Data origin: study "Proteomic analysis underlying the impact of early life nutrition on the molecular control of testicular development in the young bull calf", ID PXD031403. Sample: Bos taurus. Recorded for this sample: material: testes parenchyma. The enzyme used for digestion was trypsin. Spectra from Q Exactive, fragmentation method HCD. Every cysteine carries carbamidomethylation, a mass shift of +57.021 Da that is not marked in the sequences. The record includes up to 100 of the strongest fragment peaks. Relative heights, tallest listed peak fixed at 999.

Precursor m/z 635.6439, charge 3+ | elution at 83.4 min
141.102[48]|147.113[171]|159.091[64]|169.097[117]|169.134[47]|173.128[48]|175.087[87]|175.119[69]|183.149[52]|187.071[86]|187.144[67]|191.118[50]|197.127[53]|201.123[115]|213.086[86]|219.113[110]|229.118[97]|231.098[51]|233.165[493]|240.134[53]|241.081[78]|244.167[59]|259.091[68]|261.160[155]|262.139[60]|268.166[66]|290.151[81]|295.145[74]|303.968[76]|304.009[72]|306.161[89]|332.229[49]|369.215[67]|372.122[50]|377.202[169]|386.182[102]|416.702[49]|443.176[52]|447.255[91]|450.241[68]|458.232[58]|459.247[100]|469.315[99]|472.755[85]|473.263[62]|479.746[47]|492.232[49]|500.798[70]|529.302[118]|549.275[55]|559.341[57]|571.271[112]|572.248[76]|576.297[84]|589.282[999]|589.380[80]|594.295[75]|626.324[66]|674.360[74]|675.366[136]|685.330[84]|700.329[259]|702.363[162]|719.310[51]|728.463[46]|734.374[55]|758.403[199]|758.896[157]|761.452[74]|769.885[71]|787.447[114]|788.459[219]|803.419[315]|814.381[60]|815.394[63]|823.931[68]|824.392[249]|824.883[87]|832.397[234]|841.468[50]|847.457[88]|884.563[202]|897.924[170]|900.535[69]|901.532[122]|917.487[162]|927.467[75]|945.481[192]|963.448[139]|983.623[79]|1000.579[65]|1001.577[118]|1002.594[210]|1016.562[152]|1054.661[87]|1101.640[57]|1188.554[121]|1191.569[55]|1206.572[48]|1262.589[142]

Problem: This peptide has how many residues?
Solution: Its length is 17 residues.

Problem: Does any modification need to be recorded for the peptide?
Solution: The answer is yes: deamidation on N14.

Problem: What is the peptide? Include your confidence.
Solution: EEMGEEAIVELVEN[+0.9840]GKK (confident)

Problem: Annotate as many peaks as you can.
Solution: y1 (147.11), a2 (231.10), b2-H2O (241.08), b2 (259.09), y3 (332.23), b3-H2O (372.12), y4 (447.26), y8-H2O++ (450.24), y8++ (459.25), y5 (576.30), y6 (675.37), y14++ (758.40), y7 (788.46), y15-NH3++ (815.39), y15++ (823.93), y8 (917.49), y9 (1016.56)

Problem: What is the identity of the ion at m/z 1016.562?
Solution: The signal at m/z 1016.562 is annotated y9: the last 9 residues (VELVENGKK), charge 1+.

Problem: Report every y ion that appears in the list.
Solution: y1, y3, y4, y5, y6, y7, y8, y9, y14 and y15.